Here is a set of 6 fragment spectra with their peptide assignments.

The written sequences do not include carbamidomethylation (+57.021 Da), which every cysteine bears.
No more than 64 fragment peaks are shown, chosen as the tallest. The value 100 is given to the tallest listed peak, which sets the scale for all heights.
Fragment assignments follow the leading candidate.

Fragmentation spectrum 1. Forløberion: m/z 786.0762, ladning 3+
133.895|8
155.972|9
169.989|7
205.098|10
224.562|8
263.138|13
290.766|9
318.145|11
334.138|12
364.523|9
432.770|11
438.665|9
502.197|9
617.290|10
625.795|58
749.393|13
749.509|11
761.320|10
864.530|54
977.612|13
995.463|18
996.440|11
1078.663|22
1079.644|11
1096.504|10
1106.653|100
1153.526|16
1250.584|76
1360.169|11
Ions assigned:
m/z 263.138: y2 +PF
m/z 749.393: y7
m/z 995.463: y9 +MD
m/z 1096.504: y10 +T
m/z 1153.526: y11 +G
m/z 1250.584: y12 +P
m/z 625.795: y12 2+
m/z 749.509: b7
m/z 864.530: b8 +D
m/z 432.770: b8 2+
m/z 977.612: b9 +L
m/z 1106.653: b10 +E
m/z 617.290: y12-NH3 2+
m/z 1078.663: a10
m/z 502.197: PGTMD internal
Best candidate: VPRAILVDLEPGTMDSVRSGPF
How sure: 0.90
Elemental formula: C104H170N28O32S
Explained intensity: 76%
Backbone bonds with an ion: 9 of 21
Stretches of unproven order: V1-V7, M14-D15, S16-G20, P21-F22

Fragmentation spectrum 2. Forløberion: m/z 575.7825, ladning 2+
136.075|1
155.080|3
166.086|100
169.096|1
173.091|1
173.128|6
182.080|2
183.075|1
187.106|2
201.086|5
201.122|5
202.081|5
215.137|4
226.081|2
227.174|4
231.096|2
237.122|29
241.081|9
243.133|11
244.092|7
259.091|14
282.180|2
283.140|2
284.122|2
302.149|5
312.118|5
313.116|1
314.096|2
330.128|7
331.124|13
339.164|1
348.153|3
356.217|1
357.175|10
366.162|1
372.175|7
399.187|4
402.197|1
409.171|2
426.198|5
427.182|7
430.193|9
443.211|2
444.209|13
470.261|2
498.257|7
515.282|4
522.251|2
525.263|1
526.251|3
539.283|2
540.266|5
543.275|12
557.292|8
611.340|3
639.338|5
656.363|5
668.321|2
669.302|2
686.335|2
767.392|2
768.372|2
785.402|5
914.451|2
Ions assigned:
m/z 166.086: y1 +F
m/z 237.122: y2 +A
m/z 366.162: y3 +E
m/z 187.106: b2 +VS
m/z 430.193: b4 +NE
m/z 543.275: b5 +L
m/z 656.363: b6 +L
m/z 785.402: b7 +E
m/z 914.451: b8 +E
m/z 348.153: y3-H2O
m/z 169.096: b2-H2O
m/z 283.140: b3-H2O
m/z 284.122: b3-NH3
m/z 525.263: b5-H2O
m/z 526.251: b5-NH3
m/z 639.338: b6-NH3
m/z 767.392: b7-H2O
m/z 768.372: b7-NH3
m/z 402.197: a4
m/z 515.282: a5
m/z 173.091: EA-CO internal
m/z 183.075: EA-H2O internal
m/z 201.086: EA internal
m/z 202.081: SN internal
m/z 215.137: EL-CO internal
m/z 226.081: NE-H2O internal
m/z 227.174: LL internal
m/z 231.096: EE-CO internal
m/z 241.081: EE-H2O internal
m/z 243.133: EL internal
m/z 244.092: NE internal
m/z 259.091: EE internal
m/z 312.118: EEA-H2O internal
m/z 313.116: SNE-H2O internal
m/z 330.128: EEA internal
m/z 331.124: SNE internal
m/z 339.164: NEL-H2O internal
m/z 356.217: ELL internal
m/z 357.175: NEL internal
m/z 372.175: LEE internal
m/z 443.211: LEEA internal
m/z 444.209: SNEL internal
m/z 470.261: NELL internal
Best candidate: VSNELLEEAF
How sure: 0.99
Elemental formula: C51H79N11O19
Explained intensity: 81%
Backbone bonds with an ion: 7 of 9
Stretches of unproven order: V1-S2, N3-E4

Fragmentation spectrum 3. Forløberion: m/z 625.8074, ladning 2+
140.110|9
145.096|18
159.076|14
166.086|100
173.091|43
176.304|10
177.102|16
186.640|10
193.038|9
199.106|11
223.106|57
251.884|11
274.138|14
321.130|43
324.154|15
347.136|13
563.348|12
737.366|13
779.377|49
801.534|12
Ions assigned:
m/z 166.086: y1 +F
m/z 223.106: y2 +G
m/z 324.154: y3 +T
m/z 779.377: y8
m/z 173.091: b2 +TA
m/z 274.138: b3 +T
m/z 145.096: a2
m/z 159.076: TG internal
m/z 199.106: TP internal
m/z 347.136: GGMT internal
Best candidate: TATPTPLGGMTGF
How sure: 0.99
Elemental formula: C55H87N13O18S
Explained intensity: 70%
Backbone bonds with an ion: 6 of 12
Stretches of unproven order: T1-A2, P4-T5, P6-M10

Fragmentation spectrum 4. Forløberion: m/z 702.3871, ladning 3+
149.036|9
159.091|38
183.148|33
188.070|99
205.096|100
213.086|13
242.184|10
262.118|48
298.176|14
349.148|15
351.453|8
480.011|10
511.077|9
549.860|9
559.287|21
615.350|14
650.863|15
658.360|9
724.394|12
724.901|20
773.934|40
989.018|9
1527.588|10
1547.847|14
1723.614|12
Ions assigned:
m/z 205.096: y1 +W
m/z 262.118: y2 +G
m/z 349.148: y3 +S
m/z 559.287: y5 +PI
m/z 658.360: y6 +V
m/z 242.184: b2 +IK
m/z 615.350: b11 2+
m/z 650.863: b12 2+ +A
m/z 724.394: b13 2+ +F
m/z 773.934: b14 2+ +V
m/z 213.086: PD internal
m/z 298.176: PIS internal
m/z 159.091: Imm-W
m/z 724.901: b13 2+ 13C
Best candidate: IKKIGYNPDTVAFVPISGW
How sure: 0.90
Elemental formula: C101H153N23O26
Explained intensity: 62%
Backbone bonds with an ion: 8 of 18
Stretches of unproven order: I1-K2, K3-V11, P15-I16

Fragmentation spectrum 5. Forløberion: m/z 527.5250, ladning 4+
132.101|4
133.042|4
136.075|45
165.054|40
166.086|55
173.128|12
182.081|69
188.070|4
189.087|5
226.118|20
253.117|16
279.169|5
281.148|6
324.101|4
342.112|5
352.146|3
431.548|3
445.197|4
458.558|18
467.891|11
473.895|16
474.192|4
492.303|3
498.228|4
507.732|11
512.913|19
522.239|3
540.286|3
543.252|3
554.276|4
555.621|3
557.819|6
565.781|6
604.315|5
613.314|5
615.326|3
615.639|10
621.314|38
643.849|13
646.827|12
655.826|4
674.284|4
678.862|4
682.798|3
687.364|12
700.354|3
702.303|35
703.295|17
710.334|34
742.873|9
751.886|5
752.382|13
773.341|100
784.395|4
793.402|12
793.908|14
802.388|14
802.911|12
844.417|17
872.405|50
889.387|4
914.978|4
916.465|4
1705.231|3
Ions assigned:
m/z 166.086: y1 +F
m/z 279.169: y2 +L
m/z 492.303: b8 2+
m/z 557.819: b9 2+ +M
m/z 643.849: b11 2+ +DG
m/z 687.364: b12 2+ +S
m/z 751.886: b13 2+ +E
m/z 742.873: b13-H2O 2+
m/z 793.402: b14-H2O 2+
m/z 793.908: b14-H2O 2+ 13C
Best candidate: RKKKIEEAMDGSETPQLF
How sure: 0.90
Elemental formula: C91H151N25O30S
Explained intensity: 15%
Backbone bonds with an ion: 7 of 17
Stretches of unproven order: R1-A8, D10-G11, T14-Q16

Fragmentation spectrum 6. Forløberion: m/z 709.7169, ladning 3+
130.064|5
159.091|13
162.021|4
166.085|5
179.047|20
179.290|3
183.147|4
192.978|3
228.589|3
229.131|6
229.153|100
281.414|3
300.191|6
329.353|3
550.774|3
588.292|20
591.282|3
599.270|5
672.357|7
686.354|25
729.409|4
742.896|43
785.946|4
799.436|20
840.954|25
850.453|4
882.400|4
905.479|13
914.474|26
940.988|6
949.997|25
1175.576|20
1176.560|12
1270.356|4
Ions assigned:
m/z 229.153: y2 +PL
m/z 300.191: y3 +A
m/z 1175.576: b10
m/z 588.292: b10 2+
m/z 686.354: b12 2+ +PV
m/z 742.896: b13 2+ +L
m/z 799.436: b14 2+ +L
m/z 914.474: b16 2+ +TE
m/z 949.997: b17 2+ +A
m/z 840.954: b15-H2O 2+
m/z 905.479: b16-H2O 2+
m/z 940.988: b17-H2O 2+
Best candidate: NELRVAPEEHPVLLTEAPL
How sure: 0.90
Elemental formula: C95H155N25O30
Explained intensity: 73%
Backbone bonds with an ion: 6 of 18
Stretches of unproven order: N1-H10, P11-V12, T15-E16, P18-L19

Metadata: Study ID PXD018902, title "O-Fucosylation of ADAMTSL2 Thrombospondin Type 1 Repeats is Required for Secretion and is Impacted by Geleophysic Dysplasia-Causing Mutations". Origin (species): Mus musculus. The peptides result from digestion with chymotrypsin. Measured on Q Exactive (HCD).